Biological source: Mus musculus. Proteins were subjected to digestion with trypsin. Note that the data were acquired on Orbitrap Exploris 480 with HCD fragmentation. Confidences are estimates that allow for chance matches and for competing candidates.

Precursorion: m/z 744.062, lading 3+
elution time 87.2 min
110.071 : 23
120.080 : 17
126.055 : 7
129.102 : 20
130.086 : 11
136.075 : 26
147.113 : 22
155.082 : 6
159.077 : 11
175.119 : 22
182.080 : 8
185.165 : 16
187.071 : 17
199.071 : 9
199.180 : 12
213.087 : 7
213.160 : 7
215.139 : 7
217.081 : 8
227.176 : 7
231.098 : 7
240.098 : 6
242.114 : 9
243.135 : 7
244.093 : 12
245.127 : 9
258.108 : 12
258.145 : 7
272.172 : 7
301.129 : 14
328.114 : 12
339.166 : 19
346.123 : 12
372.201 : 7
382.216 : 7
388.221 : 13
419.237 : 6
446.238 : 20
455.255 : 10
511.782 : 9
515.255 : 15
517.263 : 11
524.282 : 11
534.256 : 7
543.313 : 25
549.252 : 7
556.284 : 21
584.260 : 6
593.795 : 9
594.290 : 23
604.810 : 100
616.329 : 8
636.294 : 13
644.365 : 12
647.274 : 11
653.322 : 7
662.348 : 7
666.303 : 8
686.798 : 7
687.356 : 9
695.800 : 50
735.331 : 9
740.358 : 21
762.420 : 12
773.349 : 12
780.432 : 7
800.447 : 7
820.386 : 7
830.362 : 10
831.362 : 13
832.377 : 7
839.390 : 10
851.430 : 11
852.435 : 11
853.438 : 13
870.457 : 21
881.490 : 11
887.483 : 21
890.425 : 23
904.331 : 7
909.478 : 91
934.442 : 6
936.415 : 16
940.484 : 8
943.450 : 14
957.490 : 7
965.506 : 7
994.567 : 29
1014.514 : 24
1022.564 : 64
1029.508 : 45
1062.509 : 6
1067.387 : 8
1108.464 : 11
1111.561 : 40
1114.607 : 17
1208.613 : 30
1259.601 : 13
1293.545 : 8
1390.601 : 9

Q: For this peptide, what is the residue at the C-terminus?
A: Lysine (K).

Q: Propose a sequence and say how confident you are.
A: QSRPPLTELPPGSPETPGLEK (firm, 98%)

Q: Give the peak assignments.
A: {"y12^2": 604.810, "b8": 909.478, "b9": 1022.564, "y11": 1111.561, "y12": 1208.613, "a9": 994.567, "y5": 543.313, "y10": 1014.514, "y1": 147.113, "y8": 870.457, "y11^2": 556.284, "y1-18": 129.102, "b8-18^2": 446.238, "int PPGS": 339.166, "y6": 644.365, "b7-18": 762.420, "y1-17": 130.086, "b2-17": 199.071, "int PGS": 242.114, "b9^2": 511.782, "y2-18": 258.145, "y9": 957.490, "b3": 372.201, "b7": 780.432}
Likely co-fragmented peptide: DAGEGGLSLAVEGPSK (2+), giving b2 187.071, b3 244.093, y4 388.221, y5 517.263, y6 616.329, y8 800.447, y9 887.483, y12 1114.607